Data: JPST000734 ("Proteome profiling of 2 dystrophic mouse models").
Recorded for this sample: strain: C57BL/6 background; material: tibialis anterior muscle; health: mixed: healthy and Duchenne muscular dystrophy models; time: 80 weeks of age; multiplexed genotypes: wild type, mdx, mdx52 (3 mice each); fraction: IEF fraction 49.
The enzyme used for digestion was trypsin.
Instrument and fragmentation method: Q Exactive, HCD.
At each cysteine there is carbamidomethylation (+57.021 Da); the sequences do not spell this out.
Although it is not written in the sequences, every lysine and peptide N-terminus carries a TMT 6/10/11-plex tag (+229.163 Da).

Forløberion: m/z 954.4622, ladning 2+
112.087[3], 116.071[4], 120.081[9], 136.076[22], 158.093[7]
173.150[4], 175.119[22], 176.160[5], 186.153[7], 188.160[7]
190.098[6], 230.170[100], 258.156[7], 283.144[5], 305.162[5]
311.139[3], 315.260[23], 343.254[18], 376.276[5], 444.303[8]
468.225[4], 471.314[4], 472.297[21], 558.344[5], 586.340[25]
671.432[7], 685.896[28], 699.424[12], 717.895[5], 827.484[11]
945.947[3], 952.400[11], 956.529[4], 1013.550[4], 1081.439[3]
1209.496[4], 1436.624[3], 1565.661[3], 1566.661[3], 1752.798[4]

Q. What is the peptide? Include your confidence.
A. IENLQEGCSYYFR
How sure: confident, 99%
Other possibilities: n/a

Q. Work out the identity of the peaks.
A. 175.119 y1+, 952.400 y7+, 1081.439 y8+, 1209.496 y9+, 1436.624 y11+, 1565.661 y12+, 343.254 b1+, 472.297 b2+, 586.340 b3+, 699.424 b4+, 827.484 b5+, 956.529 b6+, 1013.550 b7+, 158.093 y1-NH3+, 305.162 y2-NH3+, 468.225 y3-NH3+, 315.260 a1+, 444.303 a2+, 558.344 a3+, 671.432 a4+, 945.947 precursor-NH3++, 283.144 internal YF-CO, 311.139 internal YF, 112.087 imm R-NH3, 120.081 imm F, 136.076 imm Y, 230.170 intact tag, 1566.661 y12+ isotope

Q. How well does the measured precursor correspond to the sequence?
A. The theoretical m/z is 954.4616, which gives an error of +0.6 ppm.

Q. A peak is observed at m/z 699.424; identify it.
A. The peak at m/z 699.424 belongs to b4+, i.e. the first 4 residues (IENL), charge 1+.